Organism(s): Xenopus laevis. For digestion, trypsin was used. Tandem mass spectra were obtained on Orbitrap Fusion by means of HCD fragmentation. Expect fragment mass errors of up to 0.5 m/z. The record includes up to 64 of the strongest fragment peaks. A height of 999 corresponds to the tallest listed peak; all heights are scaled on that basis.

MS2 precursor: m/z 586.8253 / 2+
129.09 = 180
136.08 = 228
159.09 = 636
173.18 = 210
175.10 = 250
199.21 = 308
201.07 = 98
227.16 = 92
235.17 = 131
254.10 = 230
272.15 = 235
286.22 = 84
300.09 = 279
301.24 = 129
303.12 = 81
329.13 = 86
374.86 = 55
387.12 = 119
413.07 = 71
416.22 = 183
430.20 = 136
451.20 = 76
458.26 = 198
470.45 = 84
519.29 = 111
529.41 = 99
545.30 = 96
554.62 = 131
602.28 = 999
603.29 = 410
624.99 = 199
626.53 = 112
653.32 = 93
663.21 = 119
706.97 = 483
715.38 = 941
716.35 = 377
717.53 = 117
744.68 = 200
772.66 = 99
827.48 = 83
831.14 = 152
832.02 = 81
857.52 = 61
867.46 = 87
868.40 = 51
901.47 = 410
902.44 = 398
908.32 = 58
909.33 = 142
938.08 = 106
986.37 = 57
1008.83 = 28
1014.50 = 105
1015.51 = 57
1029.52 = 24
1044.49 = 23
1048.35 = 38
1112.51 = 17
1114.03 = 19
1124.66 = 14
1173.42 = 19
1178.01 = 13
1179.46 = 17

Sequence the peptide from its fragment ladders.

The precursor ion at m/z 586.8253 carries charge 2+, so its neutral mass is 1171.636 Da.

The y ions, taken from the C-terminus, build up from water plus a proton (19.018):
y1 175.10: +156.08 = R
y2 303.12: +128.02 = K/Q
y3 416.22: +113.10 = L/I
y4 545.30: +129.08 = E
y5 602.28: +56.98 = G
y6 715.38: +113.10 = L/I
y7 901.47: +186.09 = W
y8 1014.50: +113.03 = L/I
Spacing between the final y ion and MH+: 158.14 = a gap that could be A + S, or G + T

Series: b; read from: N-terminus; start: a proton (1.007):
b 272.15: +271.14 = a gap that could be D + R
b 458.26: +186.11 = W

The steps fix <gap 158.14>LWLGEL(K/Q)R, where a mass stands for residues that they leave open. Mass does not tell L from I, so L stands for either.

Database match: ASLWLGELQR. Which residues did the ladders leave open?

Gap 158.14 -> AS (158.069)
Calculated mass 1171.635 Da; observed 1171.636 Da.

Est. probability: 0.99
Assignments: y1 at 175.10, b3-H2O at 254.10, b3 at 272.15, y2 at 303.12, y3 at 416.22, a4 at 430.20, y7^2 at 451.20, b4 at 458.26, y4 at 545.30, y5 at 602.28, y5 M+1 at 603.29, y6 at 715.38, y6 M+1 at 716.35, y7 at 901.47, y8 at 1014.50, y8 M+1 at 1015.51